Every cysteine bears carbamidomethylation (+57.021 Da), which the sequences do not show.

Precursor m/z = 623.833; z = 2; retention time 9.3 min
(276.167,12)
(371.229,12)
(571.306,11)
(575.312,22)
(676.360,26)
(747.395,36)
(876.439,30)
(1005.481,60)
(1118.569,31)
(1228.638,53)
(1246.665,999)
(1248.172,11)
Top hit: KLEEATGIETR
How sure: 0.99
Modifications: none; Share of listed intensity explained: 95%; Cleavages seen: 7 of 10; Organism: Akkermansia muciniphila; Precursor neutral mass: 1245.651 Da; Order not shown by the fragments: G7-E9, T10-R11
Marked peaks:
(276.167,12) [y2]
(371.229,12) [b3]
(571.306,11) [b5]
(575.312,22) [y5]
(676.360,26) [y6]
(747.395,36) [y7]
(876.439,30) [y8]
(1005.481,60) [y9]
(1118.569,31) [y10]
(1228.638,53) [unknown]
(1246.665,999) [prec]
(1248.172,11) [unknown]

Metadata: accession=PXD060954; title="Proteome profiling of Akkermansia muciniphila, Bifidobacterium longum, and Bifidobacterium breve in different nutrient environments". The origin of the sample is Akkermansia muciniphila ATCC BAA-835. Conditions of this sample: strain: ATCC BAA-835; treatment: monoculture; medium: BHI base medium; material: cell pellet; time: 24 h. Proteins were cut into peptides with trypsin. These spectra were measured on timsTOF Pro.